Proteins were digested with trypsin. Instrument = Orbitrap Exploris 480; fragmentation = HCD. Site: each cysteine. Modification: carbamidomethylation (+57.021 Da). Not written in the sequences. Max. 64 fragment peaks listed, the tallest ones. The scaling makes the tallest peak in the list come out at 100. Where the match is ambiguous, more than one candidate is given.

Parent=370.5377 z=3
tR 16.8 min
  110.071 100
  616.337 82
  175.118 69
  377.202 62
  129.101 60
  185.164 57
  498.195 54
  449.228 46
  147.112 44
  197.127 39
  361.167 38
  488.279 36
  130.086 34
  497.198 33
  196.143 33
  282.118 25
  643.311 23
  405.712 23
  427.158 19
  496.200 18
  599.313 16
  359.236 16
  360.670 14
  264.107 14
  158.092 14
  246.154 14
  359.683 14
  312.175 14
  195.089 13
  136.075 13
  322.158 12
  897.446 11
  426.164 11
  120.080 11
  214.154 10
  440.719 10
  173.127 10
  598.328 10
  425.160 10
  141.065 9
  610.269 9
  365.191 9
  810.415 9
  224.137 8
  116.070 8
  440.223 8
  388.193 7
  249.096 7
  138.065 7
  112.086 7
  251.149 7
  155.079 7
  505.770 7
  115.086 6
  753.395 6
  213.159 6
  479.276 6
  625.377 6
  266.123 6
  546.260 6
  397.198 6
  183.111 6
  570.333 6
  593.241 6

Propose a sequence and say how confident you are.
VISGHQEALR [99%]

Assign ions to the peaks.
110.07 imm(H) | 112.09 imm(R-NH3) | 158.09 y1-NH3 | 175.12 y1 | 185.16 a2 | 213.16 b2 | 264.11 int SGH-H2O | 266.12 int HQ | 282.12 int SGH | 359.24 y3 | 377.20 y6^2 | 397.20 y7-NH3^2 | 405.71 y7^2 | 440.22 y8-H2O^2 | 440.72 y8-NH3^2 | 449.23 y8^2 | 488.28 y4 | 505.77 y9^2 | 598.33 y5-H2O | 599.31 y5-NH3 | 616.34 y5 | 753.40 y6 | 810.42 y7 | 897.45 y8

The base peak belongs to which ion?
That's imm(H) at m/z 110.071, in other words the immonium ion of histidine.